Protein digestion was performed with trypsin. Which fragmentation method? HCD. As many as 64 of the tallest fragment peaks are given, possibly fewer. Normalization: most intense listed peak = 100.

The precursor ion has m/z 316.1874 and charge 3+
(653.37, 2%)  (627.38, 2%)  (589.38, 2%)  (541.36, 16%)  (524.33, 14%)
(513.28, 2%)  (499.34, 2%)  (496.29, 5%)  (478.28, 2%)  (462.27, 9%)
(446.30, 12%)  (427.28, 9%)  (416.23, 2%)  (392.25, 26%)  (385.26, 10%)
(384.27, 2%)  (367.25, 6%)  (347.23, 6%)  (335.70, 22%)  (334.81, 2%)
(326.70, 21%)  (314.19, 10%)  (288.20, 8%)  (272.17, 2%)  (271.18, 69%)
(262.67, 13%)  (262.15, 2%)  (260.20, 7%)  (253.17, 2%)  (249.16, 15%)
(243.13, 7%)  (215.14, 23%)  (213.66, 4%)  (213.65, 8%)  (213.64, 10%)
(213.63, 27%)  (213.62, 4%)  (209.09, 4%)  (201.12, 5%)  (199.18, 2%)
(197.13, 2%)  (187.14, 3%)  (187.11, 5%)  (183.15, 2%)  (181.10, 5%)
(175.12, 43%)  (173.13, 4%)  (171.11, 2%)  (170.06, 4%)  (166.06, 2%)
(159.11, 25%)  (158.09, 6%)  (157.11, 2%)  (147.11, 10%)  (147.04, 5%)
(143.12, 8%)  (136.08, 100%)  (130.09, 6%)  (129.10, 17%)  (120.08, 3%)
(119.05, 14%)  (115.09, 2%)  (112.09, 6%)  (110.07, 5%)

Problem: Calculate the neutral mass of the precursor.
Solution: Multiplying (m/z − 1.00728) by 3 gives a neutral mass of 945.540 Da.

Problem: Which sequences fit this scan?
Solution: YIEPLRR, 98%

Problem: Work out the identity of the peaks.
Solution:
- immonium R-NH3, 112.09
- immonium Y, 136.08
- y1-H2O, 157.11
- y1-NH3, 158.09
- y1, 175.12
- internal IE-CO, 215.14
- internal IE, 243.13
- a2, 249.16
- y4-NH3 2+, 262.67
- y4 2+, 271.18
- y2-NH3, 314.19
- y5-H2O 2+, 326.70
- y5 2+, 335.70
- internal PLR, 367.25
- y6 2+, 392.25
- y3-NH3, 427.28
- internal EPLR, 496.29
- y4-NH3, 524.33
- y4, 541.36
- y5-NH3, 653.37

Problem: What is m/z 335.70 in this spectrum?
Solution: m/z 335.70 is labelled y5 2+, which refers to the last 5 residues (EPLRR), charge 2+.

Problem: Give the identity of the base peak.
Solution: At m/z 136.08 the ion is immonium Y, which denotes the immonium ion of tyrosine.

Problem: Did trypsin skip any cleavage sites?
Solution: Yes; the enzyme missed 1, after R6.

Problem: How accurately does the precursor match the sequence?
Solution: theoretical_mz=316.1871; error=+0.8 ppm.